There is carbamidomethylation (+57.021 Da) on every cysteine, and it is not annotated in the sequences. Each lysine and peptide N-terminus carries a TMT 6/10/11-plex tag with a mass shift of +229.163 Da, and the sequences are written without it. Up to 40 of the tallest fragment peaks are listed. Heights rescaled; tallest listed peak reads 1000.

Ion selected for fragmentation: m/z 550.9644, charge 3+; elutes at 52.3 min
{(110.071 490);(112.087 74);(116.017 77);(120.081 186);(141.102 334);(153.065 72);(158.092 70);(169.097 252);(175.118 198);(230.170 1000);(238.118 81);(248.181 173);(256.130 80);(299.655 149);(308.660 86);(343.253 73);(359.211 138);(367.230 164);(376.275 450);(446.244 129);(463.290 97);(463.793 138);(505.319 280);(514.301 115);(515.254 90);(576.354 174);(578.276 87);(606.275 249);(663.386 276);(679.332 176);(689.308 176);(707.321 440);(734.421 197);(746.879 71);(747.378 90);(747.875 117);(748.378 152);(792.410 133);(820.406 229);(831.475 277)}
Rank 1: ESCTLPASAEK
Confidence in the match: very high, 99%
Bond coverage: 10 of 10
Taxon: Bos taurus
Measured neutral mass: 1649.871 Da
Residues the ladder does not order: none
Assignments:
y1	376.275
y2	505.319
y3	576.354
y4	663.386
y5	734.421
y6	831.475
b1	359.211
b2	446.244
b3	606.275
b4	707.321
b5	820.406
y8-H2O²⁺	514.301
b4-H2O	689.308
a3	578.276
a5	792.410
internal PA-CO	141.102
internal PA	169.097
internal PAS-H2O	238.118
internal PAS	256.130
whole tag	230.170

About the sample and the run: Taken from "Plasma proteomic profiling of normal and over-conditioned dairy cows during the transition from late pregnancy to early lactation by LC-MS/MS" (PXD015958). Sample from Bos taurus. Recorded for this sample: strain: Holstein; material: blood plasma. enzyme=trypsin. Note that the instrument was Q Exactive Plus.